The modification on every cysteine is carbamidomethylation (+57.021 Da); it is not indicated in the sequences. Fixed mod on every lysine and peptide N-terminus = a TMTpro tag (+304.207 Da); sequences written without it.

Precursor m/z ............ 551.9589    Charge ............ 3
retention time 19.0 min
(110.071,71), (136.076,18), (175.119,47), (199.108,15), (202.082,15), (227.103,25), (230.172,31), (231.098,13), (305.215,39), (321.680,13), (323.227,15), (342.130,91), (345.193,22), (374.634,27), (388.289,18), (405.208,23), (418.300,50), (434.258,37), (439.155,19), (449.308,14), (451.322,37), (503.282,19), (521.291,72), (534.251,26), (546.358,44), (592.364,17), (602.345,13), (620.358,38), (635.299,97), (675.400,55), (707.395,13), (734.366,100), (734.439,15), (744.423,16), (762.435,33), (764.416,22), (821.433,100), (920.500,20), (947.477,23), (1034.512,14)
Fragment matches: 175.119 -> y1 +R, 405.208 -> y3 +TE, 534.251 -> y4 +E, 635.299 -> y5 +T, 734.366 -> y6 +V, 947.477 -> y9 +GGV, 1034.512 -> y10 +S, 434.258 -> b1 +E, 521.291 -> b2 +S, 620.358 -> b3 +V, 707.395 -> b4 +S, 764.416 -> b5 +G, 821.433 -> b6 +G, 920.500 -> b7 +V, 503.282 -> b2-H2O, 602.345 -> b3-H2O, 592.364 -> a3, 202.082 -> int SGG, 231.098 -> int TE, 305.215 -> intact tag
Peptide call: ESVSGGVVTETER [confident]
Modifications: only the fixed ones
Chemical formula: C62[13C]7H117N17[15N]2O27
Theoretical neutral mass: 1652.8542 Da
Matched intensity: 54%
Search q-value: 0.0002
Source protein: Intermembrane lipid transfer protein VPS13B (VPS13B, Q7Z7G8)
Location: 1649-1661
Measured neutral mass: 1652.855 Da
Order taken from the database: T11-E12

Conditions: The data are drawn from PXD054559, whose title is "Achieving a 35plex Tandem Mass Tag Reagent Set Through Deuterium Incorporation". The analysed material came from Homo sapiens. Conditions of this sample: material: cells. Peptides were generated by digestion with trypsin. The technique used to fragment the peptides was HCD.